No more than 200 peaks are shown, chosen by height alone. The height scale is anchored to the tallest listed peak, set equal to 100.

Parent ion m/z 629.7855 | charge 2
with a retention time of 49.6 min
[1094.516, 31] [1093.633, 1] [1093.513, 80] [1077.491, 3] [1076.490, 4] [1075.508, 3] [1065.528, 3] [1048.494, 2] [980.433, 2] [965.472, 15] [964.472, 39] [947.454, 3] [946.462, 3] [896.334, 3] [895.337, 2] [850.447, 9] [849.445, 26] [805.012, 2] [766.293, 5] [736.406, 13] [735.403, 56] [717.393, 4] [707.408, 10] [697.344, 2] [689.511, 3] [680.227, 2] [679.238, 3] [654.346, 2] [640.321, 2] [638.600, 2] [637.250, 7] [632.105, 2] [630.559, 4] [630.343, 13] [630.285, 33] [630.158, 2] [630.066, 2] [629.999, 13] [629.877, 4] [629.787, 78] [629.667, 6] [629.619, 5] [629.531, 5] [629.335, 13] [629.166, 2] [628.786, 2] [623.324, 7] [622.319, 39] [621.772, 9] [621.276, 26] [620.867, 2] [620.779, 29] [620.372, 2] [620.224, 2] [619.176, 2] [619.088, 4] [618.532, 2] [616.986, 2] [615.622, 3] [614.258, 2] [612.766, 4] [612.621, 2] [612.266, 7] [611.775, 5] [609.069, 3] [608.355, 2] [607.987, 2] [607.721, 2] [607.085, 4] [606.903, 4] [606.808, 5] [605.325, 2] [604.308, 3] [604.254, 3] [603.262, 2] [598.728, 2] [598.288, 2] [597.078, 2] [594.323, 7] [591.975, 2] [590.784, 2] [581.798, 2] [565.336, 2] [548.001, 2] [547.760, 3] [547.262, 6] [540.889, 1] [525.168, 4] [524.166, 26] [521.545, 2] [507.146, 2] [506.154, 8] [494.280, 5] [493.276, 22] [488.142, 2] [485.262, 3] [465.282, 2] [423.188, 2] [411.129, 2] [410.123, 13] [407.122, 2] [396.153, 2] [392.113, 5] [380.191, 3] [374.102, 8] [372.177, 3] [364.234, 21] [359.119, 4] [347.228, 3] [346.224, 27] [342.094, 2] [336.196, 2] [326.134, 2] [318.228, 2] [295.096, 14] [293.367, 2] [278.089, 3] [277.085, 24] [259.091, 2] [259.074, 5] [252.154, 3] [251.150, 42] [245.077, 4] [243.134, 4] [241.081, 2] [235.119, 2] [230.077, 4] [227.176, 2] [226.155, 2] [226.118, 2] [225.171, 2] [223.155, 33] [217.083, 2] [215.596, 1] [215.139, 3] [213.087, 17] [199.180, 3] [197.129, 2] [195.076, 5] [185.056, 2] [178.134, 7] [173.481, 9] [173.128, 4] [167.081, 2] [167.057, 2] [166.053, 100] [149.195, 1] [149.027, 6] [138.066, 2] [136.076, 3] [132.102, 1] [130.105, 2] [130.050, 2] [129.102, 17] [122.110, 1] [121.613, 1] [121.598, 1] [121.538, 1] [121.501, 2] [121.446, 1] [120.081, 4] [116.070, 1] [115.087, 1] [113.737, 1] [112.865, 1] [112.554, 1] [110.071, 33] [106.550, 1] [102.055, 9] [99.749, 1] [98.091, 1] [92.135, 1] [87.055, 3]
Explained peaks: y1 at 166.053, y2 at 295.096, y3 at 410.123, y4 at 524.166, y5 at 637.250, y6 at 766.293, y7 at 895.337, b2 at 251.150, b3 at 364.234, b4 at 493.276, b5 at 622.319, b6 at 735.403, b7 at 849.445, b8 at 964.472, b9 at 1093.513, b9++ at 547.262, y2-H2O at 277.085, y3-H2O at 392.113, y4-H2O at 506.154, y5-NH3 at 620.224, b3-H2O at 346.224, b5-H2O at 604.308, b6-H2O at 717.393, b8-H2O at 946.462, b9-H2O at 1075.508, b9-NH3 at 1076.490, a2 at 223.155, a4 at 465.282, a5 at 594.323, a6 at 707.408, a9 at 1065.528, prec-H2O++ at 620.779, prec++ at 629.787, internal-LI-CO at 199.180, internal-IE-CO at 215.139, internal-DE-CO at 217.083, internal-LI at 227.176, internal-ND at 230.077, internal-EE-H2O at 241.081, internal-IE at 243.134, internal-DE at 245.077, internal-EE at 259.091, internal-NDE at 359.119, internal-IEE at 372.177, internal-LIEE at 485.262, imm(N) at 87.055, imm(E) at 102.055, imm(H) at 110.071, y1 isotope at 167.057, b2 isotope at 252.154, y2-H2O isotope at 278.089, b3-H2O isotope at 347.228, y3 isotope at 411.129, b4 isotope at 494.280, y4 isotope at 525.168, b9++ isotope at 547.760, prec-H2O++ isotope at 621.276, prec-H2O++ 2nd isotope at 621.772, b5 isotope at 623.324, b6 isotope at 736.406, b7 isotope at 850.447, b8 isotope at 965.472, b9-NH3 isotope at 1077.491, b9 isotope at 1094.516
What it could be:
* HLIEEINDEM[+15.9949] 99%
Chemical formula: C52H83N13O21S
Monoisotopic mass: 1257.5547 Da
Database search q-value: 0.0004
Organism: Homo sapiens
Measured neutral mass: 1257.556 Da
Stretches of unproven order: H1-L2

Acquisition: The biological material was derived from Homo sapiens. Recorded for this sample: run type: fraction series; strain: SK-N-MC expressing HLA-A*02:01; material: cells; health: Ewing sarcoma; treatment: interferon gamma; dose: 100 IU/mL; time: 24 h; extract: HLA class I peptides (bb7.2 immunoprecipitation); fraction: 10. Protease digestion: not performed. The mass spectrometer used was Orbitrap Fusion, with HCD as the fragmentation method.